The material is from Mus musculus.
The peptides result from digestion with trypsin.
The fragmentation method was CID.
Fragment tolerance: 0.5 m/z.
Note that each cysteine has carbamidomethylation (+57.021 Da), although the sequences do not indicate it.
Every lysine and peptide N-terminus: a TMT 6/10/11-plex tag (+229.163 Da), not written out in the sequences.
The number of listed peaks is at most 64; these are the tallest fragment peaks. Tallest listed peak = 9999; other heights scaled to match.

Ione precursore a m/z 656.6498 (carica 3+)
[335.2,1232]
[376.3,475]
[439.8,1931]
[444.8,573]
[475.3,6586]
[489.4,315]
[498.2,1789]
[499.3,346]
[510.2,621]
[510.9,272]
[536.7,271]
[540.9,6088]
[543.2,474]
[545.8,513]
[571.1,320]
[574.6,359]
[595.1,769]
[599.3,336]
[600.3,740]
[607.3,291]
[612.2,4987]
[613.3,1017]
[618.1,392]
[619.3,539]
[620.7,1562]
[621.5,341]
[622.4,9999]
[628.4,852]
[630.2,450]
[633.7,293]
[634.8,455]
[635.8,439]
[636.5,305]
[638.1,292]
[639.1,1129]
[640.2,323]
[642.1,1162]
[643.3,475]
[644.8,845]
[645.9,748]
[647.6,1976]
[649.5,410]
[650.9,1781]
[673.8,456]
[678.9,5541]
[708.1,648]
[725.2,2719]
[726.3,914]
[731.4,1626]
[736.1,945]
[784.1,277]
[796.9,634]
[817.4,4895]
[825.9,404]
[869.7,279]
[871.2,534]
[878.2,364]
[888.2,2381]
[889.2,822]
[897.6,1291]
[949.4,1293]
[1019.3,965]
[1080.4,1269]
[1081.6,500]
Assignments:
335.2 y2 +CR
498.2 y3 +Y
612.2 y4 +N
725.2 y5 +L
888.2 y6 +Y
1019.3 y7 +M
510.2 y7++
545.8 y8++ +A
619.3 y9++ +F
731.4 b5
878.2 b6 +F
439.8 b6++
949.4 b7 +A
475.3 b7++
1080.4 b8 +M
540.9 b8++
622.4 b9++ +Y
678.9 b10++ +L
736.1 b11++ +N
817.4 b12++ +Y
897.6 b13++ +C
595.1 y4-NH3
650.9 parent-H2O+++
499.3 y3 M+1
613.3 y4 M+1
726.3 y5 M+1
889.2 y6 M+1
Proposed peptide: GFPAEFAMYLNYCR
Confidence: 0.99
Error: +0.2 ppm
Matched intensity: 75%
Bonds covered: 9 of 13
Source protein: Casein kinase I isoform alpha (Csnk1a1, Q8BK63)
Residues: 251-264
Taxon: Mus musculus
Observed mass: 1966.928 Da
Stretches of unproven order: G1-E5